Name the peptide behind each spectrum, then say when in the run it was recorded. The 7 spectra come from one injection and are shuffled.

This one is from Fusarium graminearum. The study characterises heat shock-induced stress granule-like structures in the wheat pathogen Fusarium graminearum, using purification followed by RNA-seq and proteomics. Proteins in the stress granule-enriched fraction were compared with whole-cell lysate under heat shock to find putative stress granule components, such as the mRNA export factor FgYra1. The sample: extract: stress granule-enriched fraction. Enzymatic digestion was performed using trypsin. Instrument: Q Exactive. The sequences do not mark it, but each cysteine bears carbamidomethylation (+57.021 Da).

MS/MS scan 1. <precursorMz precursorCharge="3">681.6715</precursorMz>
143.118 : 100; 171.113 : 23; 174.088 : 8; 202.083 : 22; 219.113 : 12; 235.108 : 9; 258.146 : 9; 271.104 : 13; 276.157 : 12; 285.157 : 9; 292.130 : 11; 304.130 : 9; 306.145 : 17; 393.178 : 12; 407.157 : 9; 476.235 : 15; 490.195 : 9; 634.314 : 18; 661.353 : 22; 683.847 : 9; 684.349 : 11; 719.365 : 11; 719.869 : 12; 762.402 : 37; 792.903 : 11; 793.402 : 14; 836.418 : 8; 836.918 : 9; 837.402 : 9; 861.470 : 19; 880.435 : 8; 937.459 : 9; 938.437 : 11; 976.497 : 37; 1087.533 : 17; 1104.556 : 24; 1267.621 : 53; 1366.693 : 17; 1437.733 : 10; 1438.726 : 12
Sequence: GINSSFAVYQDVTGKAEEK (0.99)
Assigned peaks: 276.157 (y2), 476.235 (y4), 661.353 (y6), 762.402 (y7), 861.470 (y8), 976.497 (y9), 1104.556 (y10), 1267.621 (y11), 634.314 (y11^2), 1366.693 (y12), 683.847 (y12^2), 1437.733 (y13), 719.365 (y13^2), 792.903 (y14^2), 836.418 (y15^2), 171.113 (b2), 285.157 (b3), 258.146 (y2-H2O), 1087.533 (y10-NH3), 143.118 (a2), 174.088 (NS-CO internal), 202.083 (NS internal), 219.113 (FA internal), 235.108 (SF internal), 292.130 (YQ internal), 306.145 (SFA internal), 393.178 (SSFA internal), 407.157 (YQD internal), 684.349 (y12^2 13C), 719.869 (y13^2 13C), 793.402 (y14^2 13C), 836.918 (y15^2 13C), 1438.726 (y13 13C)
RT: 41.3 min

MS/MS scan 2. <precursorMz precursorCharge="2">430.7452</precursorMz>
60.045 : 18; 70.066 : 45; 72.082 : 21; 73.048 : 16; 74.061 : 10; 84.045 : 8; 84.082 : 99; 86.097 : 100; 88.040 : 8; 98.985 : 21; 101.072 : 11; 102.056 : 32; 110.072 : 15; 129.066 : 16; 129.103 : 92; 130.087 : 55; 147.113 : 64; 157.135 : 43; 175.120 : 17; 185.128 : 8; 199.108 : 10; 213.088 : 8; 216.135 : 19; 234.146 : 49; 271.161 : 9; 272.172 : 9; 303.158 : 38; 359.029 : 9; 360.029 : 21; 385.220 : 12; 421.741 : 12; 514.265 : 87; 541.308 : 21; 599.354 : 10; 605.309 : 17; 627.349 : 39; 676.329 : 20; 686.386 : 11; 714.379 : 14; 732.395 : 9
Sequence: IRDEISK (0.85) / IRDELSK (0.10)
Assigned peaks (top candidate): 147.113 (y1), 234.146 (y2), 385.220 (b3), 514.265 (b4), 627.349 (b5), 714.379 (b6), 129.103 (y1-H2O), 130.087 (y1-NH3), 216.135 (y2-H2O), 599.354 (a5), 686.386 (a6), 421.741 (prec-H2O^2), 60.045 (immonium S), 84.045 (immonium E-H2O), 84.082 (immonium K-NH3), 86.097 (immonium L/I), 88.040 (immonium D), 102.056 (immonium E)
RT: 12.9 min

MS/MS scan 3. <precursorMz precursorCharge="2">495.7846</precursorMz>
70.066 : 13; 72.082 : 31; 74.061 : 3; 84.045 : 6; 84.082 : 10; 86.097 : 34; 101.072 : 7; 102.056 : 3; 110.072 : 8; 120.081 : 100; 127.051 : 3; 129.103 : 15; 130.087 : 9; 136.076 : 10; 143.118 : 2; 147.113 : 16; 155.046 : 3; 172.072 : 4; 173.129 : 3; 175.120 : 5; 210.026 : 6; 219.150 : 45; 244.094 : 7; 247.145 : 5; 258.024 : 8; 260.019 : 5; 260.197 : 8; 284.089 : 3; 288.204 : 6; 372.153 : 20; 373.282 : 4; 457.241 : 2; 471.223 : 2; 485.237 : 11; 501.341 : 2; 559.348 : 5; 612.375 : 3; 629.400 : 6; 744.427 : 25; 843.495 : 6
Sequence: FVDQQIIK (0.99)
Assigned peaks: 147.113 (y1), 260.197 (y2), 373.282 (y3), 501.341 (y4), 629.400 (y5), 744.427 (y6), 843.495 (y7), 247.145 (b2), 129.103 (y1-H2O), 130.087 (y1-NH3), 612.375 (y5-NH3), 219.150 (a2), 244.094 (DQ internal), 372.153 (DQQ internal), 471.223 (VDQQ internal), 485.237 (DQQI internal), 72.082 (immonium V), 84.045 (immonium Q-NH3), 84.082 (immonium K-NH3), 86.097 (immonium L/I), 101.072 (immonium Q), 120.081 (immonium F)
RT: 32.8 min

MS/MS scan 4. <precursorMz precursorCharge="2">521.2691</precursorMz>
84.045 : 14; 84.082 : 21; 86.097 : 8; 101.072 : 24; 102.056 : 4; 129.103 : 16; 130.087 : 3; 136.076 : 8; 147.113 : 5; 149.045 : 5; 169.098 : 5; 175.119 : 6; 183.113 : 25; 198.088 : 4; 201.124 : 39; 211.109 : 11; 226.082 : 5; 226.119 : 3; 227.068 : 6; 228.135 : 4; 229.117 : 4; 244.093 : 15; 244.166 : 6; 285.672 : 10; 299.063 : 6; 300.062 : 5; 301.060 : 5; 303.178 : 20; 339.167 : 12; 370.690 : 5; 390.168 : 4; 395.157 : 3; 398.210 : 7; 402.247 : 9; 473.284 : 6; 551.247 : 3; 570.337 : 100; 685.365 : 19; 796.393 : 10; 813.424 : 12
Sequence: EVQDPAVGAR (0.99)
Assigned peaks: 175.119 (y1), 303.178 (y3), 402.247 (y4), 473.284 (y5), 570.337 (y6), 285.672 (y6^2), 685.365 (y7), 813.424 (y8), 229.117 (b2), 796.393 (b8), 398.210 (y8-H2O^2), 211.109 (b2-H2O), 339.167 (b3-H2O), 551.247 (b5-H2O), 102.056 (a1), 201.124 (a2), 169.098 (PA internal), 228.135 (VQ internal), 244.093 (QD internal), 84.045 (immonium E-H2O), 101.072 (immonium Q)
RT: 18.3 min

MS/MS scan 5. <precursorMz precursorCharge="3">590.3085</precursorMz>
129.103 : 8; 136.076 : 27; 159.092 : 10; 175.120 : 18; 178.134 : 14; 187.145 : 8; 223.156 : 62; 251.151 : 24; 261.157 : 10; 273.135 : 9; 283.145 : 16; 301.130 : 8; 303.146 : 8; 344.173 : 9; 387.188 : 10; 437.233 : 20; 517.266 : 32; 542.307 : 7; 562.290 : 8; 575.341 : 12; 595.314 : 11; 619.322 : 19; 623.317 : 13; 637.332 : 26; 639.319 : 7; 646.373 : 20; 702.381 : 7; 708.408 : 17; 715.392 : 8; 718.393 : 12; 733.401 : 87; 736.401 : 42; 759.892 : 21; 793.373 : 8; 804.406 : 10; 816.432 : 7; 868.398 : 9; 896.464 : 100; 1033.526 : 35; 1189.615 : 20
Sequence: HIDTIGVHYSATLWR (0.99)
Assigned peaks: 175.120 (y1), 646.373 (y5), 733.401 (y6), 896.464 (y7), 1033.526 (y8), 517.266 (y8^2), 1189.615 (y10), 595.314 (y10^2), 702.381 (y12^2), 759.892 (y13^2), 816.432 (y14^2), 251.151 (b2), 637.332 (b6), 736.401 (b7), 437.233 (b8^2), 562.290 (b10^2), 344.173 (y2-NH3), 715.392 (y6-H2O), 619.322 (b6-H2O), 718.393 (b7-H2O), 639.319 (b12-H2O^2), 223.156 (a2), 708.408 (a7), 273.135 (HY-CO internal), 301.130 (HY internal), 387.188 (DTIG internal), 136.076 (immonium Y), 159.092 (immonium W)
RT: 42.0 min

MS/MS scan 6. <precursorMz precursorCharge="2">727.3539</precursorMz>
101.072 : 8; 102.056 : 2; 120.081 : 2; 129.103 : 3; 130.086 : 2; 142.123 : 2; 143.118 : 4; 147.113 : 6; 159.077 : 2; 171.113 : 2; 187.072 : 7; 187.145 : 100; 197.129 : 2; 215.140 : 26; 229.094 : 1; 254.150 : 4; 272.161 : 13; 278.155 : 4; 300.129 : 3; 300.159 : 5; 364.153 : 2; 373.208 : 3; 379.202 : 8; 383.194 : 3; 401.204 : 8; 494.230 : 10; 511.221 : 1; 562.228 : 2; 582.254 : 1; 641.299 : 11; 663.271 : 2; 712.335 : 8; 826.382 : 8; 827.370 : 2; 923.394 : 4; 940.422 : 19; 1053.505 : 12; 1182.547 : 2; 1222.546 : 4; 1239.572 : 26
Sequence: TLGEINNAFDTMK (0.99)
Assigned peaks: 147.113 (y1), 278.155 (y2), 379.202 (y3), 494.230 (y4), 641.299 (y5), 712.335 (y6), 826.382 (y7), 940.422 (y8), 1053.505 (y9), 1182.547 (y10), 1239.572 (y11), 215.140 (b2), 272.161 (b3), 401.204 (b4), 129.103 (y1-H2O), 130.086 (y1-NH3), 923.394 (y8-NH3), 1222.546 (y11-NH3), 197.129 (b2-H2O), 254.150 (b3-H2O), 383.194 (b4-H2O), 187.145 (a2), 373.208 (a4), 143.118 (LG-CO internal), 159.077 (GE-CO internal), 171.113 (LG internal), 187.072 (GE internal), 229.094 (NN internal), 300.129 (NNA internal), 364.153 (FDT internal), 102.056 (immonium E), 120.081 (immonium F)
RT: 44.5 min

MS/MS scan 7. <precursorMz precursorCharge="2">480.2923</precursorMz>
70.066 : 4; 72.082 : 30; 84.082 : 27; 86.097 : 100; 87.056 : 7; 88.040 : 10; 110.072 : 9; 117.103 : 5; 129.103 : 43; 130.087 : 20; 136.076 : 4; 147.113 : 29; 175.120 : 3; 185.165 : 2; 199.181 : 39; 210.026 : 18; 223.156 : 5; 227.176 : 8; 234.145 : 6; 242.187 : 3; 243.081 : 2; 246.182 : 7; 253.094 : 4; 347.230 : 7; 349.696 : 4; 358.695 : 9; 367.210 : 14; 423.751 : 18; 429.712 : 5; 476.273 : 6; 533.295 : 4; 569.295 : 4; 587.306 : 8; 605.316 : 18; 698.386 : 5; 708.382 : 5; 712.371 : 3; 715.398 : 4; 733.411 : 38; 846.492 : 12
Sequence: ILKEETVK (0.99)
Assigned peaks: 147.113 (y1), 246.182 (y2), 347.230 (y3), 476.273 (y4), 605.316 (y5), 733.411 (y6), 367.210 (y6^2), 846.492 (y7), 423.751 (y7^2), 227.176 (b2), 129.103 (y1-H2O), 130.087 (y1-NH3), 587.306 (y5-H2O), 715.398 (y6-H2O), 358.695 (y6-NH3^2), 234.145 (b4-NH3^2), 199.181 (a2), 242.187 (LK internal), 72.082 (immonium V), 84.082 (immonium K-NH3), 86.097 (immonium L/I)
RT: 15.4 min